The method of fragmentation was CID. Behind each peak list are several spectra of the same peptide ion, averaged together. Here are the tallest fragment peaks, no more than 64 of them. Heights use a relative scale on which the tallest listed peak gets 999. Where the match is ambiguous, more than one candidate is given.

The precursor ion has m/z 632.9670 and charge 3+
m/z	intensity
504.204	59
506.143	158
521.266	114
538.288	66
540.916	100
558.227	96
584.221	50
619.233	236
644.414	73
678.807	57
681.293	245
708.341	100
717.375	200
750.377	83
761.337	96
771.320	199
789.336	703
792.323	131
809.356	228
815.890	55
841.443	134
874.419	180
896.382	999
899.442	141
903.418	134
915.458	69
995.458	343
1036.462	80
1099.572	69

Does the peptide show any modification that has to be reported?
Yes, carbamidomethylation on C2, carbamidomethylation on C12 and carbamidomethylation on C13.

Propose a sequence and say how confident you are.
IC(cam)ETDLGLVSQC(cam)C(cam)LTK, probability 99%

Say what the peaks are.
896.382 y7 | 789.336 b7 | 995.458 y8 | 681.293 y5 | 619.233 b5 | 809.356 y6 | 771.320 b7-H2O | 506.143 C(cam)ETD internal | 792.323 y6-NH3 | 521.266 y4 | 761.337 a7 | 504.204 b4

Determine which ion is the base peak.
m/z 896.382 is y7: the last 7 residues (SQCCLTK), charge 1+.